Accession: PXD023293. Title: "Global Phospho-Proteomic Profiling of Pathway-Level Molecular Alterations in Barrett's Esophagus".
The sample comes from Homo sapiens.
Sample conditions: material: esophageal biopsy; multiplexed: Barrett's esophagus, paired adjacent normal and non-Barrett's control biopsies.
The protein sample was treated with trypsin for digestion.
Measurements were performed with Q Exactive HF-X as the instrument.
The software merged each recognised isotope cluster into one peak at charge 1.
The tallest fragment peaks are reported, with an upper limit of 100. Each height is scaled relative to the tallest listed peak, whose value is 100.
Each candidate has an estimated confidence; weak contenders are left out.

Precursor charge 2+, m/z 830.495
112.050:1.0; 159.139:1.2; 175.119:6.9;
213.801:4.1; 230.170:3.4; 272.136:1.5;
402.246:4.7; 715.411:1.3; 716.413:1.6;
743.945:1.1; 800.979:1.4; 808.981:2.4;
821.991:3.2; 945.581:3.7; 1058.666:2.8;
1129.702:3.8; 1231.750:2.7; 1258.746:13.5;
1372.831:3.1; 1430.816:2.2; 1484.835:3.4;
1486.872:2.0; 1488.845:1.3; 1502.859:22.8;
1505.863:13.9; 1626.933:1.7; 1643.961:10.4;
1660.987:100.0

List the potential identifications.
[TMT6plex]-TK[TMT6plex]QEIAEINR
Probability: 0.99

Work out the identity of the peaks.
y1 175.119 | cleaved tag 230.170 | y2-NH3 272.136 | y3 402.246 | y6 715.411 | b4 945.581 | b5 1058.666 | b6 1129.702 | b7 1258.746